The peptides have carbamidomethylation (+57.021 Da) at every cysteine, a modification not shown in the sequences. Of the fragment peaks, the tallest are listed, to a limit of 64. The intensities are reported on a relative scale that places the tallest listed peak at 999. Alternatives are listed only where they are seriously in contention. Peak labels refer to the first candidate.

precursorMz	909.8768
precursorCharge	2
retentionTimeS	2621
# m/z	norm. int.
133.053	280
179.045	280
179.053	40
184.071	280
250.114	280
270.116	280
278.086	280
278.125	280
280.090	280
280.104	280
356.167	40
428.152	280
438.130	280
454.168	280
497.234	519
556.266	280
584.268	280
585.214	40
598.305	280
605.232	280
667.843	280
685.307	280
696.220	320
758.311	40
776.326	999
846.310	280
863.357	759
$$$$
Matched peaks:
mz,ion
179.045,y1
280.090,y2
776.326,y7
863.357,y8
278.125,b2
438.130,b3
605.232,y5-17
758.311,y7-18
846.310,y8-17
250.114,a2
497.234,internal-PGDNL
Sequences that fit:
  NYCSQFGVSPGDNLTC: probable, 90%
Modifications: only the fixed ones; Chemical formula: C75H111N21O28S2; Calculated monoisotopic mass: 1817.7349 Da; Bond coverage: 6 of 15; Protein: chitinase (Cht5_1, A0A438DFT0); Order not fixed by the main ion series: N1-Y2, S4-V8, P10-L14

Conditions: Organism of origin: Vitis vinifera. Conditions of this sample: material: leaf apoplastic fluid; extract: apoplastic proteins, methanol/ammonium acetate precipitated, in-gel trypsin digest. enzyme=trypsin. MS instrument: TripleTOF 6600.